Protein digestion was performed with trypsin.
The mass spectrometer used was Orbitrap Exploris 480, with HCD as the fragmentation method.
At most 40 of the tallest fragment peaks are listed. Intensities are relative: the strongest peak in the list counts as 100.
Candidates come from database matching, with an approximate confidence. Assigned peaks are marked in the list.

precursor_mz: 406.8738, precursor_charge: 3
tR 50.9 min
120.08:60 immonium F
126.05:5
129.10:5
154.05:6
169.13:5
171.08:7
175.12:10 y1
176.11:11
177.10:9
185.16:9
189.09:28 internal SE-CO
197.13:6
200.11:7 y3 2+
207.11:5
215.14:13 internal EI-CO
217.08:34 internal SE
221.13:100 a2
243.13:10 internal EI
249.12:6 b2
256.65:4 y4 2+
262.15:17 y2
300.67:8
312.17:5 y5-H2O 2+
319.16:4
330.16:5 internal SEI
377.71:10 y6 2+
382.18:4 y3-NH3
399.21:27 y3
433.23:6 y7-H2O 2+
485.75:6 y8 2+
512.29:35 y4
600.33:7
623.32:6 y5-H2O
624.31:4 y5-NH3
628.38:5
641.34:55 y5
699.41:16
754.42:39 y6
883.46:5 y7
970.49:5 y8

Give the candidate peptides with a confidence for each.
TFSEIELHSR
Chance of being right: 0.99

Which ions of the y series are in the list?
y1, y2, y3, y4, y5, y6, y7 and y8.

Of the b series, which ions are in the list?
b2.

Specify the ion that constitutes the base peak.
m/z 221.13 is due to a2, that is, the first 2 residues (TF), charge 1+, minus CO.

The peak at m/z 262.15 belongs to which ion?
At m/z 262.15: y2, corresponding to the last 2 residues (SR), charge 1+.